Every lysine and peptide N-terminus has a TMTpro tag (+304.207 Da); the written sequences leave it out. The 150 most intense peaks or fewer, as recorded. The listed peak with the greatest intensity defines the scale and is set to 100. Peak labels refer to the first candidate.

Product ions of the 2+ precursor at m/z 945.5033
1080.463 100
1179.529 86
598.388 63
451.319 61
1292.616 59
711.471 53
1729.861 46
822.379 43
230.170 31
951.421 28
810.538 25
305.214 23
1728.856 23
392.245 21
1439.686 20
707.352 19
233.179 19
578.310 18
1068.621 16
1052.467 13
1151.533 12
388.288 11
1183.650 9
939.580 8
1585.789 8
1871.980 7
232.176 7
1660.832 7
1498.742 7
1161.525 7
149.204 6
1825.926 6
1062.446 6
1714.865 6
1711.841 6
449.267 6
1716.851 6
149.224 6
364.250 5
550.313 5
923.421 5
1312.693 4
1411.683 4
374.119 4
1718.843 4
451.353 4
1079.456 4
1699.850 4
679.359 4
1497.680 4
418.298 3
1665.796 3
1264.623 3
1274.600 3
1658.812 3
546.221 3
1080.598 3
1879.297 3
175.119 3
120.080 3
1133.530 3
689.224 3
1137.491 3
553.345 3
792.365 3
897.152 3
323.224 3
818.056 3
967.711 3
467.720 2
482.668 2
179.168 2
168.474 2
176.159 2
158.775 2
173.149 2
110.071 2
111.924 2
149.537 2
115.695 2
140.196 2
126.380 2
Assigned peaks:
y1+: 451.319
y2+: 598.388
y3+: 711.471
y4+: 810.538
y5+: 939.580
y6+: 1068.621
y7+: 1183.650
y8+: 1312.693
b1+: 392.245
b2+: 449.267
b3+: 578.310
b4+: 707.352
b5+: 822.379
b6+: 951.421
b7+: 1080.463
b8+: 1179.529
b9+: 1292.616
b10+: 1439.686
b7-H2O+: 1062.446
b8-H2O+: 1161.525
b9-H2O+: 1274.600
a1+: 364.250
a3+: 550.313
a4+: 679.359
a6+: 923.421
a7+: 1052.467
a8+: 1151.533
a9+: 1264.623
a10+: 1411.683
int(EED): 374.119
immonium F: 120.080
intact tag: 305.214
Possible identities:
* SGEEDEEVLFK, probability 99%
Mods: only the fixed ones
Chemical formula: C71[13C]14H134N14[15N]4O29
Mass error: +0.3 ppm
Taxon: Mus musculus

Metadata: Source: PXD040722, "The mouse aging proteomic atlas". Biological source: Mus musculus. Sample conditions: strain: C57BL/6J; genotype: wild type; mixed in run: ages 6, 15, 24 and 30 months. Proteins were proteolysed with trypsin. The peptides were measured on Orbitrap Fusion Lumos.